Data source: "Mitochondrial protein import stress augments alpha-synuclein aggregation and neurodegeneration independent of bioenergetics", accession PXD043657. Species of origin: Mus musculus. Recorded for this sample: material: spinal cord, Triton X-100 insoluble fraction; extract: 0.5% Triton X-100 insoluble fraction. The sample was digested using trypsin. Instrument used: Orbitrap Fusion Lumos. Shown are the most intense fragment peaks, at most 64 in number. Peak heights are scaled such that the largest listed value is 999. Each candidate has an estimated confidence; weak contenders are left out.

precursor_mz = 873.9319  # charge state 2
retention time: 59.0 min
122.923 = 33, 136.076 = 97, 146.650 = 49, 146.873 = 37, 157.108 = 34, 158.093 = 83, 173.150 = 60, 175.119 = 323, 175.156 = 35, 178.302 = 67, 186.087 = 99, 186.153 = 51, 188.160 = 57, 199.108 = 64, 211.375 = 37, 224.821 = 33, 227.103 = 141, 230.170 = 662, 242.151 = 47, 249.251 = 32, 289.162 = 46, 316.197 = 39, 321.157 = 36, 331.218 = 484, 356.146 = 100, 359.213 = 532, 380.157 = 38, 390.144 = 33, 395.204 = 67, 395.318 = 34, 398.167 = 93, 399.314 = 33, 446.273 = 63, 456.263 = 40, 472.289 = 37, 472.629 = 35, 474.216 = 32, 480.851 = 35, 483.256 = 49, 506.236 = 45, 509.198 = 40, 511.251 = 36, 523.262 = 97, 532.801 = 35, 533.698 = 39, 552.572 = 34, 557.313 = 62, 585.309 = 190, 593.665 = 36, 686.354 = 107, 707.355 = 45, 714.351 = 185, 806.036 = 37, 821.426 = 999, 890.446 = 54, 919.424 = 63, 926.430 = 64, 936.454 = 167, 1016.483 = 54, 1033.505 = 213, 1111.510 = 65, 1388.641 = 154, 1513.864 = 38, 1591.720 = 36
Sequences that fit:
- (tmt)-EPEEPN(deam)GQIQGYR (prob. 99%)
PTMs: a TMT 6/10/11-plex tag on the N-terminus and deamidation on N6
Formula: C72[13C]4H116N19[15N]O27
Monoisotopic mass: 1745.8423 Da
Error: +4.0 ppm
Intensity explained: 80%
Bonds covered: 10 of 12
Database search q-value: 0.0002
Protein match: Receptor-type tyrosine-protein phosphatase delta (Ptprd, Q64487)
Location: 440-452
Taxon: Mus musculus
Residues whose order the peaks leave open: G7-Q8, G11-Y12
Interpreted peaks:
122.923 = 33 = ?, 136.076 = 97 = imm(Y), 146.650 = 49 = ?, 146.873 = 37 = ?, 157.108 = 34 = y1-H2O+, 158.093 = 83 = y1-NH3+, 173.150 = 60 = ?, 175.119 = 323 = y1+, 175.156 = 35 = ?, 178.302 = 67 = ?, 186.087 = 99 = int. GQ, 186.153 = 51 = ?, 188.160 = 57 = ?, 199.108 = 64 = int. PE-CO, 211.375 = 37 = ?, 224.821 = 33 = ?, 227.103 = 141 = int. PE, 230.170 = 662 = cleaved tag, 242.151 = 47 = int. QI, 249.251 = 32 = ?, 289.162 = 46 = ?, 316.197 = 39 = ?, 321.157 = 36 = y2-NH3+, 331.218 = 484 = a1+, 356.146 = 100 = int. PEE, 359.213 = 532 = b1+, 380.157 = 38 = ?, 390.144 = 33 = ?, 395.204 = 67 = y3+, 395.318 = 34 = ?, 398.167 = 93 = int. PN(deam)GQ, 399.314 = 33 = ?, 446.273 = 63 = ?, 456.263 = 40 = b2+, 472.289 = 37 = ?, 472.629 = 35 = ?, 474.216 = 32 = ?, 480.851 = 35 = ?, 483.256 = 49 = ?, 506.236 = 45 = y4-NH3+, 509.198 = 40 = ?, 511.251 = 36 = int. PN(deam)GQI, 523.262 = 97 = y4+, 532.801 = 35 = ?, 533.698 = 39 = ?, 552.572 = 34 = ?, 557.313 = 62 = a3+, 585.309 = 190 = b3+, 593.665 = 36 = ?, 686.354 = 107 = a4+, 707.355 = 45 = ?, 714.351 = 185 = b4+, 806.036 = 37 = ?, 821.426 = 999 = y7+, 890.446 = 54 = ?, 919.424 = 63 = y8-NH3+, 926.430 = 64 = b6+, 936.454 = 167 = y8+, 1016.483 = 54 = y9-NH3+, 1033.505 = 213 = y9+, 1111.510 = 65 = b8+, 1388.641 = 154 = y12+, 1513.864 = 38 = ?, 1591.720 = 36 = ?